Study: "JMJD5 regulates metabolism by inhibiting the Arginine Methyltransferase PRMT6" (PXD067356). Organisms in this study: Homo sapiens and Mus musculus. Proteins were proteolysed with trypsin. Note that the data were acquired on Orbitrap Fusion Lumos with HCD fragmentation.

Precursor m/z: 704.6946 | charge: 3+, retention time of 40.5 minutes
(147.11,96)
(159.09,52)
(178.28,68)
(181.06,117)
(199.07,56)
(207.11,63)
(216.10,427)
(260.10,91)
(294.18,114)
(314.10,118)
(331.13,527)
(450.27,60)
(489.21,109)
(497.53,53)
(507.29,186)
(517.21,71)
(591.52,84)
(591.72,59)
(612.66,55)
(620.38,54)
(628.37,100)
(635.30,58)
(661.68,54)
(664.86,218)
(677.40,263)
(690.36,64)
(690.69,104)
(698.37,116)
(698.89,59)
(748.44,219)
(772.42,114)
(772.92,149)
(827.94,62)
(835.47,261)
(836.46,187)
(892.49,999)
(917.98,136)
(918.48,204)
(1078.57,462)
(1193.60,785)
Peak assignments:
y1	147.11
b2-H2O	260.10
y6	628.37
y12 2+	698.89
y13 2+	772.42
y13 2+ 13C	772.92
y14-NH3 2+	827.94
y14 2+	836.46
y15 2+	917.98
y15 2+ 13C	918.48
Best match: [+43.0058]-SFYQFQHYRAIPGVVEK
Probability correct: 40%
Observed mass: 2111.062 Da